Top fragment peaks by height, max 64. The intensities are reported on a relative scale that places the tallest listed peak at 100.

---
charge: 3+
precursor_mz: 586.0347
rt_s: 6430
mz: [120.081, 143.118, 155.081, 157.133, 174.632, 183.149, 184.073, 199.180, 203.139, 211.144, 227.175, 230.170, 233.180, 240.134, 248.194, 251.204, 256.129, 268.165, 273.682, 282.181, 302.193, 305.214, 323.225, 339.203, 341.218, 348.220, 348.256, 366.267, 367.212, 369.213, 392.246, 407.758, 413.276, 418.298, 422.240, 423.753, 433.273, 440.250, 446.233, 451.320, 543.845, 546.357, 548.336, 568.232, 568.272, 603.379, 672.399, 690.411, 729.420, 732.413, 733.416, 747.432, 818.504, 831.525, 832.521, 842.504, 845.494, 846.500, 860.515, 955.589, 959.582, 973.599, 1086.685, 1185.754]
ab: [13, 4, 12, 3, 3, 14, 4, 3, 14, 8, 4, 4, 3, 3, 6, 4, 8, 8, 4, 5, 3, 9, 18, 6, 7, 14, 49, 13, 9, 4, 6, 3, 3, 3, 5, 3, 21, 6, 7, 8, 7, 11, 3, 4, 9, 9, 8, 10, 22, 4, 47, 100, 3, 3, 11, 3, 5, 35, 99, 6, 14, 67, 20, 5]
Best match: (+304.21)-QLGSGLLLVTGPLAL
Conf.: 0.99
Mods: a TMTpro tag on the N-terminus; Chemical formula: C75[13C]7H143N17[15N]2O22; Monoisotopic mass: 1755.0831 Da; Mass error: -0.4 ppm; Matched intensity: 59%; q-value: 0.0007; Termini: one end was not made by the enzyme
What each peak is: GP internal = 155.081, PL-28 internal = 183.149, LL-28 internal = 199.180, y2 = 203.139, PL internal = 211.144, LL internal = 227.175, TGP internal = 256.129, GPL internal = 268.165, PLA internal = 282.181, cleaved tag = 305.214, GPLA internal = 339.203, TGPL internal = 369.213, y4 = 413.276, b1 = 433.273, b2 = 546.357, b3 = 603.379, b4-18 = 672.399, b4 = 690.411, b5-18 = 729.420, b5 = 747.432, a6 = 832.521, b6-18 = 842.504, b6 = 860.515, b7-18 = 955.589, b7 = 973.599, b8 = 1086.685, b9 = 1185.754

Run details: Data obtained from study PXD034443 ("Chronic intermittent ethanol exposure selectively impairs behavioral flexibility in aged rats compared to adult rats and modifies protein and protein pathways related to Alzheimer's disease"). The sample analysed here came from Rattus norvegicus. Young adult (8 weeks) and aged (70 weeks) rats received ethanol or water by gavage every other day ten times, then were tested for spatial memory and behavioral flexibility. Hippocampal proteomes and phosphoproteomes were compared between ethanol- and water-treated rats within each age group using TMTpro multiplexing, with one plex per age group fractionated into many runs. Protease used: trypsin. Acquisition instrument: Q Exactive HF.